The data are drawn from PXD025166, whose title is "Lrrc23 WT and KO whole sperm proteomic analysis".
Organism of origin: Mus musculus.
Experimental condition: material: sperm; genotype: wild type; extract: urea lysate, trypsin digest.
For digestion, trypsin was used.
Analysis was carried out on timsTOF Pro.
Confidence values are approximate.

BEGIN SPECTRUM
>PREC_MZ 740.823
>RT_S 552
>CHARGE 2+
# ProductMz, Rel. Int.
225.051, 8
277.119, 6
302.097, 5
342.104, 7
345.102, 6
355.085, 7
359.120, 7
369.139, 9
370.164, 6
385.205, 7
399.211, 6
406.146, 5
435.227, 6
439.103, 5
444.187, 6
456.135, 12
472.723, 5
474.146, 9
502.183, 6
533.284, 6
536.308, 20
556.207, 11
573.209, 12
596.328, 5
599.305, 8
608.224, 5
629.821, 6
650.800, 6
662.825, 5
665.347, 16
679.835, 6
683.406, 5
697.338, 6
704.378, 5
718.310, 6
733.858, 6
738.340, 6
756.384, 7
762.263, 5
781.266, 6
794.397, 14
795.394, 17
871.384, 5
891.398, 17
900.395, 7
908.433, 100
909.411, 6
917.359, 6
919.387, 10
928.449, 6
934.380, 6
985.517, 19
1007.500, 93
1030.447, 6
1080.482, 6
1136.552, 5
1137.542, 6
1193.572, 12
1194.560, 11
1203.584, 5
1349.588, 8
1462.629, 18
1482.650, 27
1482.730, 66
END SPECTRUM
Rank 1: DGDGEVNEEEFLK 0.99
PTMs: none
Bonds covered: 7 of 12
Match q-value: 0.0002
Organism: Mus musculus
Precursor neutral mass: 1479.631 Da
Peak annotations: {"int EF": 277.119, "int DGE": 302.097, "b4+": 345.102, "int GDGE": 359.120, "b5-H2O+": 456.135, "b5+": 474.146, "y4+": 536.308, "b6+": 573.209, "y5+": 665.347, "y6+": 794.397, "y7-NH3+": 891.398, "y7+": 908.433, "y8+": 1007.500, "y9+": 1136.552, "y10+": 1193.572}